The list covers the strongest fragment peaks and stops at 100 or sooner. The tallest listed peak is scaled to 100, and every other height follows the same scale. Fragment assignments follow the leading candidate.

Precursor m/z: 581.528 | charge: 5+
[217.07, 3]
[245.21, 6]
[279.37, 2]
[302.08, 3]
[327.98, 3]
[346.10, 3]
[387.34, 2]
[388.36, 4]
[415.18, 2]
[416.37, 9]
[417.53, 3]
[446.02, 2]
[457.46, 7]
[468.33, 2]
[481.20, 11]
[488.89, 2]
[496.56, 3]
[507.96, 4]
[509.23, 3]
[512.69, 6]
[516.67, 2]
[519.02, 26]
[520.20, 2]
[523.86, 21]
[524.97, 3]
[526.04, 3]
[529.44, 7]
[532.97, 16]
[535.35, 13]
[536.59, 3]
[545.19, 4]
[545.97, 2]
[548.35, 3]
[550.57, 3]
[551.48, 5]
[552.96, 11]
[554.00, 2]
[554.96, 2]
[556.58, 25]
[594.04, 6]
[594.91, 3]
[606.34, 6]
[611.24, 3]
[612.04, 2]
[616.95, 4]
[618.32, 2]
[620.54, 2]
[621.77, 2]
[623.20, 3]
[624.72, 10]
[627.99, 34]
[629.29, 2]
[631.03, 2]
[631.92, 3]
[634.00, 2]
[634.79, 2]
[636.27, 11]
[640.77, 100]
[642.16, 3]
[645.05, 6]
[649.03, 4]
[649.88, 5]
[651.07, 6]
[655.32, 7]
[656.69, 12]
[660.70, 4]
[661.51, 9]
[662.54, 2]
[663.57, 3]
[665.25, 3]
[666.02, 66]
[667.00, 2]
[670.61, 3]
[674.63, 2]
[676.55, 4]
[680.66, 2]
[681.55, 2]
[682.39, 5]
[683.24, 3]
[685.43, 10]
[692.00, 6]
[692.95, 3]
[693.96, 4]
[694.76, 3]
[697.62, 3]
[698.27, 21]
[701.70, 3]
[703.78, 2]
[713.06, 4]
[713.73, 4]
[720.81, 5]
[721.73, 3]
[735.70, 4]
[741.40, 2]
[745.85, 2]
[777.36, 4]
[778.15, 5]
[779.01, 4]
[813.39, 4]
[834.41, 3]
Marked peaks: 552.96 (y10++) | 685.43 (y12++) | 481.20 (y13+++) | 519.02 (y14+++) | 556.58 (y15+++) | 627.99 (y17+++) | 346.10 (b3+) | 813.39 (b7+)
Ranking:
- DETPEKLPLTILLAHKLNAAM(+15.99)SVARR	0.99
Modified residues: oxidation on M21 | Explained intensity: 18% | Backbone bonds with an ion: 8 of 25 | From protein: S-adenosylmethionine synthase (sam1, O60198) | Measured neutral mass: 2902.604 Da

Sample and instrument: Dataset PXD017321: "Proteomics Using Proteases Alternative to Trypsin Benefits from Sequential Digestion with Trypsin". Organism(s): Schizosaccharomyces pombe OY26. Sample conditions: strain: oy26; material: whole cell lysate; extract: in-gel digest with AspN. Protease for the digest: Asp-N. Tandem mass spectra were obtained on LTQ Orbitrap Elite by means of CID fragmentation. Expect fragment mass errors of up to 0.5 m/z.